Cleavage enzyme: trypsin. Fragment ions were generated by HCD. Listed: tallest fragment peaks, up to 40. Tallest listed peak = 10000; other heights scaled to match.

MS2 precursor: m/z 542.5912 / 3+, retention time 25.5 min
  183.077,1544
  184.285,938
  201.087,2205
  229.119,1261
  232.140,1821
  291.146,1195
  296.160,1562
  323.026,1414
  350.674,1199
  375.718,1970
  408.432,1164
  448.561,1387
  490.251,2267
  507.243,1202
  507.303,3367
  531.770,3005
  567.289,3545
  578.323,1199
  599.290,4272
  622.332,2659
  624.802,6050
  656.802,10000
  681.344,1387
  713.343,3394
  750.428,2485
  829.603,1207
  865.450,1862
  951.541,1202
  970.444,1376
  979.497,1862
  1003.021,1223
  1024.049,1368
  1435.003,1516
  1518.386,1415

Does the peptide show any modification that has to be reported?
Yes. To be listed: oxidation on M6.

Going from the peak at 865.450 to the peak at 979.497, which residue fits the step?
Difference 114.047, in line with asparagine (N) (residue mass 114.043).

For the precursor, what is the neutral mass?
By the relation M = (m/z − 1.00728) × 3, M is 1624.752 Da.

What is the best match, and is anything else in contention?
#1 EAIDAM(+15.99)NDKDFKGR (confidence 99%)

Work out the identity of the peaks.
y2+ = 232.140, y4+ = 507.303, y5+ = 622.332, y6+ = 750.428, y6++ = 375.718, y7+ = 865.450, y8+ = 979.497, y8++ = 490.251, y10++ = 599.290, y11++ = 656.802, y12++ = 713.343, b2+ = 201.087, y10-CH4SO++ = 567.289, y11-CH4SO++ = 624.802, y12-CH4SO++ = 681.344, b2-H2O+ = 183.077, b3-H2O+ = 296.160, int(ID) = 229.119

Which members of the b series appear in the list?
b2.

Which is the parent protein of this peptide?
RNA-binding protein (CT0132, Q8KG36), residues 57 to 70.